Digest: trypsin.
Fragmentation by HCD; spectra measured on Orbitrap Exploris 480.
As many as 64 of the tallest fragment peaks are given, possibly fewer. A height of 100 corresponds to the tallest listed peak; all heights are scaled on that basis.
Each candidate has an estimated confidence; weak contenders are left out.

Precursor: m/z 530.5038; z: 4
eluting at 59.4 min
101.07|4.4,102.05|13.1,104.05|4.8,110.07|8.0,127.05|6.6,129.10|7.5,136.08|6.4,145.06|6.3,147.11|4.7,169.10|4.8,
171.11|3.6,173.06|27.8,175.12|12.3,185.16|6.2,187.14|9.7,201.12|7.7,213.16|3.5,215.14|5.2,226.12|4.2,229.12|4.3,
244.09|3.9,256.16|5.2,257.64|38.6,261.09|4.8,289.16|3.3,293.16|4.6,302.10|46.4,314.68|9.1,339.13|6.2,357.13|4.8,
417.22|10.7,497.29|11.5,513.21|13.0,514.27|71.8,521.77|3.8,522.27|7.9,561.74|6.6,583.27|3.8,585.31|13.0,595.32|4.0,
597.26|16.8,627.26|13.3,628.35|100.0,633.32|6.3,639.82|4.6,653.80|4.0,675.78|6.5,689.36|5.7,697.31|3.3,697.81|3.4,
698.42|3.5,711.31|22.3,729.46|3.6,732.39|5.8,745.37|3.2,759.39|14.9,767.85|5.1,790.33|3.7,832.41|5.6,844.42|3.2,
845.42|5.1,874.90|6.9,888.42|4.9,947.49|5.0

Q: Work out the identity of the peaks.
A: 101.07 is Imm-Q, 104.05 is Imm-M, 110.07 is Imm-H, 136.08 is Imm-Y, 175.12 is y(1), 256.16 is int(ALA), 257.64 is y(4)(2+), 289.16 is y(2), 293.16 is y(5)(2+), 417.22 is y(3), 514.27 is y(4), 585.31 is y(5), 627.26 is b(10)(2+), 675.78 is b(11)(2+), 711.31 is b(12)(2+), 767.85 is b(13)(2+), 790.33 is b(6)

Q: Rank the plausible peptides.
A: MPHNYFPHNDPALAPQNR 0.99

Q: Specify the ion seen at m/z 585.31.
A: The ion observed at m/z 585.31 is y(5). It represents the last 5 residues (APQNR), charge 1+.